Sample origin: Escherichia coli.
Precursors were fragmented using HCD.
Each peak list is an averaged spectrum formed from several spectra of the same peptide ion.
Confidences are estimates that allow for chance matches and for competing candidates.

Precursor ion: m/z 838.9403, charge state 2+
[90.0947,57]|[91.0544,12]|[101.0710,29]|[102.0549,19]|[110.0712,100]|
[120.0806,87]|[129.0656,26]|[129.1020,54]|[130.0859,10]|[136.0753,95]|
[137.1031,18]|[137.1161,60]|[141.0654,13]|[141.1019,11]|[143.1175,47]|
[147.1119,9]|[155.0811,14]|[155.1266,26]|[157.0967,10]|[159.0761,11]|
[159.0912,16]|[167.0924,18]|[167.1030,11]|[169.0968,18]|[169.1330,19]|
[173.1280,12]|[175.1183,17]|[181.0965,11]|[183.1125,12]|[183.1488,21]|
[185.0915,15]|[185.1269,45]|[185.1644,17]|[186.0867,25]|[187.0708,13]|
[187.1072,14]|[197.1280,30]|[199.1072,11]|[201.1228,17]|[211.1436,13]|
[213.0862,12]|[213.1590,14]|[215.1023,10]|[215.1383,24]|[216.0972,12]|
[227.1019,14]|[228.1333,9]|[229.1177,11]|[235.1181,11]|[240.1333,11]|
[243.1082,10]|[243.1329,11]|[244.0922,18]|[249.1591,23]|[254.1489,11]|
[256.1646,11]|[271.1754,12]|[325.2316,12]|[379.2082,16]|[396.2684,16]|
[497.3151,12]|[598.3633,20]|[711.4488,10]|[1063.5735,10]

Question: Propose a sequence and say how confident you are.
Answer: GAGIENYNFITTAGLK(+8)
Reliability: 99%

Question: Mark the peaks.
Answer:
  101.0710 a2
  102.0549 E immonium
  120.0806 F immonium
  129.0656 b2
  136.0753 Y immonium
  137.1161 y1-H2O
  155.1266 y1
  186.0867 b3
  325.2316 y3
  396.2684 y4
  497.3151 y5
  598.3633 y6
  711.4488 y7

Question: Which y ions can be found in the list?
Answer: y1, y3, y4, y5, y6 and y7.

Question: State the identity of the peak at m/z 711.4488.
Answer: Assignment for m/z 711.4488: y7, i.e. the last 7 residues (ITTAGLK), charge 1+.